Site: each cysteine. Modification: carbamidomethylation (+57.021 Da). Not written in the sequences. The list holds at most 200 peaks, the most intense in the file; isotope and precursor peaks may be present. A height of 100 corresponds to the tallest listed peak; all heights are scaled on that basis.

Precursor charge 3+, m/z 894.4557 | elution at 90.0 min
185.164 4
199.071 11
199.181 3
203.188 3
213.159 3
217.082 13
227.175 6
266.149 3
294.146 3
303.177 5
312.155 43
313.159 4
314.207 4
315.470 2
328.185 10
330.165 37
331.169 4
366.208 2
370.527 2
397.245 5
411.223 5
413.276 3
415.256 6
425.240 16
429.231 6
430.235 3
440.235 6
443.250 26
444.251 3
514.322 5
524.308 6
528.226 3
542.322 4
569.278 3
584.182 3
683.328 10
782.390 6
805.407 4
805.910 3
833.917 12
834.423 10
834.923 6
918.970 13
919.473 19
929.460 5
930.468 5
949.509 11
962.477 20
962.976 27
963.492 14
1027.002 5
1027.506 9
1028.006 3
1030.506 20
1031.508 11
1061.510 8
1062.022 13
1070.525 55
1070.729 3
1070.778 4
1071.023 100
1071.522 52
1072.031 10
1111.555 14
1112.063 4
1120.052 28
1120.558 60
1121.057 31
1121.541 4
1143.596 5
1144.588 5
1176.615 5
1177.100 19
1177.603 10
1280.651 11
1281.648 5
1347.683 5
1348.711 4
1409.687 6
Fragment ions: 1071.023 y20(2+) 13C, 1120.558 y21(2+) 13C, 1070.525 y20(2+), 1071.522 y20(2+) 13C2, 312.155 b3-H2O, 330.165 b3, 1121.057 y21(2+) 13C2, 1120.052 y21(2+), 962.976 y18(2+) 13C, 443.250 b4, 962.477 y18(2+), 1030.506 y9, 919.473 y17(2+) 13C, 425.240 b4-H2O, 1111.555 y21-NH3(2+), 1062.022 y20-NH3(2+), 217.082 b2, 918.970 y17(2+), 833.917 y15(2+), 1031.508 y9 13C, 199.071 b2-H2O, 1280.651 y11, 834.423 y15(2+) 13C, 683.328 y6, 1072.031 y20(2+) 13C3, 1027.506 y19(2+) 13C, 1061.510 y20-H2O(2+), 415.256 a4, 429.231 internal LVSE, 440.235 y4, 782.390 y7, 524.308 b5-H2O, 834.923 y15(2+) 13C2, 1409.687 y12, 227.175 internal LL, 1027.002 y19(2+), 1281.648 y11 13C, 929.460 y8, 1143.596 y10, 930.468 y8 13C, 1176.615 y22(2+), 303.177 y3, 514.322 a5, 331.169 b3 13C, 805.407 y14(2+), 313.159 b3-H2O 13C, 185.164 internal LV-CO, 542.322 b5, 1112.063 y21-NH3(2+) 13C, 314.207 internal SLL, 413.276 internal SLLV, 199.181 internal LL-CO, 1028.006 y19(2+) 13C2, 444.251 b4 13C, 805.910 y14(2+) 13C, 213.159 internal LV, 569.278 y5, 430.235 internal LVSE 13C
Sequence: ESLLVSESGIGSLEHLTFVNEHGAR (very strong)
Modified residues: none
Error: -0.1 ppm
Share of listed intensity explained: 87%
Backbone bonds with an ion: 19 of 24
Observed mass: 2680.345 Da

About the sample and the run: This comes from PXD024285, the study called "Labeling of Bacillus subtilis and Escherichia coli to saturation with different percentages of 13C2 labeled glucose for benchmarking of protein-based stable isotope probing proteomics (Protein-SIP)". Species listed for the study: Escherichia coli and Bacillus subtilis subsp. subtilis 6051-HGW. Conditions of this sample: strain: ATCC 6051; material: cells; medium: Bacillus minimal medium with glucose; treatment: glucose-2-13C labeling; dose: 0% 13C2 glucose (natural abundance). Digest: trypsin. Spectra were acquired by HCD fragmentation; the instrument was Q Exactive Plus.